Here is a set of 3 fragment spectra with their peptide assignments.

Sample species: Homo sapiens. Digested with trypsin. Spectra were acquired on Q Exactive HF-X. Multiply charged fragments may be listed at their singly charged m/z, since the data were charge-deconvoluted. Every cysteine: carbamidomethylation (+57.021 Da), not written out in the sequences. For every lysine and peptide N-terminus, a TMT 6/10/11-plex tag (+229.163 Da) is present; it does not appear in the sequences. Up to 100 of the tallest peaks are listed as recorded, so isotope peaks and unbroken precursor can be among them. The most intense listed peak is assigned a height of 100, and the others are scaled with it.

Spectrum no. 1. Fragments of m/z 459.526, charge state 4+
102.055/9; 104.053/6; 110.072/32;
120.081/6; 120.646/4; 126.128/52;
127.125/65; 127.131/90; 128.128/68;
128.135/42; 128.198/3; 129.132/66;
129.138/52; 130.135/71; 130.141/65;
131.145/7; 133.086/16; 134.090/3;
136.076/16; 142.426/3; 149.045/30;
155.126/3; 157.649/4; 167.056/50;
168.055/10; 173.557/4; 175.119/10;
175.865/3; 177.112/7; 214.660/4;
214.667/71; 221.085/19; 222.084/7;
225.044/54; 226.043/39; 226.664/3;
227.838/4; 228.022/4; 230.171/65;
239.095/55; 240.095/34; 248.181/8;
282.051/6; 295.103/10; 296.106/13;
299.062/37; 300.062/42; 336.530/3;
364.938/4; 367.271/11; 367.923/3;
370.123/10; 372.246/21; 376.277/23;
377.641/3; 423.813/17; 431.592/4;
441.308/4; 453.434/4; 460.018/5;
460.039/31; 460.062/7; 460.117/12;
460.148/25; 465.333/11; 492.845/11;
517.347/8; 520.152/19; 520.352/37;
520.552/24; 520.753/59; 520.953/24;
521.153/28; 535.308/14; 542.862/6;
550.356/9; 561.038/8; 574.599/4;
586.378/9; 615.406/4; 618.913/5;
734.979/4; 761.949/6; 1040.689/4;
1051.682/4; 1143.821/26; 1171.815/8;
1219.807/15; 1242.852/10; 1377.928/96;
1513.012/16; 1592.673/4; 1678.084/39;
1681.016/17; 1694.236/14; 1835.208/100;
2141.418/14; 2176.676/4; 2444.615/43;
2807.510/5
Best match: AAYMADHLKK
Confidence: 90%
Other possibilities: -
Peak labels: 376.28 is y1, 367.27 is y2++, 423.81 is y3++, 372.25 is b2, 535.31 is b3, 104.05 is M immonium, 110.07 is H immonium, 136.08 is Y immonium, 230.17 is intact tag, 126.13 is reporter, 127.13 is reporter, 127.13 is reporter, 128.13 is reporter, 128.14 is reporter, 129.13 is reporter, 129.14 is reporter, 130.14 is reporter, 130.14 is reporter, 131.15 is reporter

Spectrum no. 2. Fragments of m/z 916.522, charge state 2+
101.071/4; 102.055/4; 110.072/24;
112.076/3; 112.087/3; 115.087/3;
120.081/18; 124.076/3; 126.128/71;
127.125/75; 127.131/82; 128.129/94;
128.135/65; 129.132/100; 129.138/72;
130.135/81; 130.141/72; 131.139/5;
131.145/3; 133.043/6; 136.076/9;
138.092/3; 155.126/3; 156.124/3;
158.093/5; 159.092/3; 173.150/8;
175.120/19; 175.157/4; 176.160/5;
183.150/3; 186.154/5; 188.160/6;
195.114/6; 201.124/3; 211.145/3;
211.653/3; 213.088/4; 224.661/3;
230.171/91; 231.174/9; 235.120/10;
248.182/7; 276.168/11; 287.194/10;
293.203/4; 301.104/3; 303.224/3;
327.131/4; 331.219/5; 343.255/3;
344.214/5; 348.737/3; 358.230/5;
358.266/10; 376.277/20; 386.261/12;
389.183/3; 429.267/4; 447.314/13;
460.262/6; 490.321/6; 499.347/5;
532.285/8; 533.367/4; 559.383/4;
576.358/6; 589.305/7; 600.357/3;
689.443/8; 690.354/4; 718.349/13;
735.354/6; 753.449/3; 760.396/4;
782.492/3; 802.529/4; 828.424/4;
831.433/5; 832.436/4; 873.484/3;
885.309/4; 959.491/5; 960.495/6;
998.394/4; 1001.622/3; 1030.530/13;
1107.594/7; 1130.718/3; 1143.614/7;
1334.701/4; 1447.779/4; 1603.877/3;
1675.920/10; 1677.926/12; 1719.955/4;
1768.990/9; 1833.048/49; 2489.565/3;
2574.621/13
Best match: TEEELQAILEAK
Confidence: 99%
Other possibilities: -
Peak labels: 376.28 is y1, 447.31 is y2, 576.36 is y3, 689.44 is y4, 802.53 is y5, 1001.62 is y7, 331.22 is b1, 460.26 is b2, 589.31 is b3, 718.35 is b4, 831.43 is b5, 959.49 is b6, 1030.53 is b7, 1143.61 is b8, 358.27 is y1-H2O, 303.22 is a1, 690.35 is a4, 101.07 is Q immonium, 102.06 is E immonium, 230.17 is intact tag, 126.13 is reporter, 127.13 is reporter, 127.13 is reporter, 128.13 is reporter, 128.14 is reporter, 129.13 is reporter, 129.14 is reporter, 130.14 is reporter, 130.14 is reporter, 131.14 is reporter, 131.15 is reporter, 231.17 is intact tag isotope, 832.44 is b5 isotope

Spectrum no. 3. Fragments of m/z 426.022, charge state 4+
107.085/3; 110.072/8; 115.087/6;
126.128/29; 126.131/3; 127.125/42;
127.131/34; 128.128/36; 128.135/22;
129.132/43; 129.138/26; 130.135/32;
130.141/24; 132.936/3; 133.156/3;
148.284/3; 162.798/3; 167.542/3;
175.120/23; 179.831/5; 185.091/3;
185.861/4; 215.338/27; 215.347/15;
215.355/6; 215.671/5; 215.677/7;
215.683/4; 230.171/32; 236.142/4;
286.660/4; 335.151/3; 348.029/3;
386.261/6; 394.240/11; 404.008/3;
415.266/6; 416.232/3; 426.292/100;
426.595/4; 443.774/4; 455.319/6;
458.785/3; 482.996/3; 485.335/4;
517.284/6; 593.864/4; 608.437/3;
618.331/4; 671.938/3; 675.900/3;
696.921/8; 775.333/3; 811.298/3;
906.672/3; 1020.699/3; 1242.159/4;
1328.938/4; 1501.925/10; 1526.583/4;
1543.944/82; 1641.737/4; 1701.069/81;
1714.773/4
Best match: EGTTPKPKR
Confidence: 90%
Other possibilities: -
Peak labels: 175.12 is y1, 671.94 is y8++, 416.23 is b2, 517.28 is b3, 618.33 is b4, 485.34 is y4-NH3++, 1701.07 is parent, 230.17 is intact tag, 126.13 is reporter, 126.13 is reporter, 127.13 is reporter, 127.13 is reporter, 128.13 is reporter, 128.14 is reporter, 129.13 is reporter, 129.14 is reporter, 130.14 is reporter, 130.14 is reporter